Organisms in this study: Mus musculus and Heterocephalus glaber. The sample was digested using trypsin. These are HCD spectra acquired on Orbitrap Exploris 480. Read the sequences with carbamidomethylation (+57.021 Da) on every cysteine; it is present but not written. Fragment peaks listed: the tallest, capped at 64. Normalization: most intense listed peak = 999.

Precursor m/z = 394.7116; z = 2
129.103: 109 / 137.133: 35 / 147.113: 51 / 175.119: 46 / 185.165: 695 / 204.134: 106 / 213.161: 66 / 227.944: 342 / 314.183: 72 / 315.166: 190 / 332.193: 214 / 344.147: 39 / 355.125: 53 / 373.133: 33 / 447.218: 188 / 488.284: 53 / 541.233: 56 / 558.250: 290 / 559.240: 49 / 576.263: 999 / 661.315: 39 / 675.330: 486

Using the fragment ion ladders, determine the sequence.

The precursor ion at m/z 394.7116 carries charge 2+, so its neutral mass is 787.409 Da.

y ladder (C-terminus first), start = water + proton (19.018):
y1 147.113: +128.095 = K
y2 204.134: +57.021 = G
y3 332.193: +128.059 = Q
y4 447.218: +115.025 = D
y5 576.263: +129.045 = E
y6 675.330: +99.067 = V
Remaining mass between the last y ion and MH+: 113.09 = L/I

The matching peptide is LVEDQGK; 787.408 Da is its calculated mass. Telling L from I takes more than these masses.

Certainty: 99%
Peak assignments: y5 576.263; a2 185.165; y6 675.330; y5-H2O 558.250; y3 332.193; y3-NH3 315.166; y4 447.218; y1-H2O 129.103; y2 204.134; y3-H2O 314.183; b2 213.161; EDQ-H2O internal 355.125; y1 147.113; y5-NH3 559.240; VED internal 344.147; EDQ internal 373.133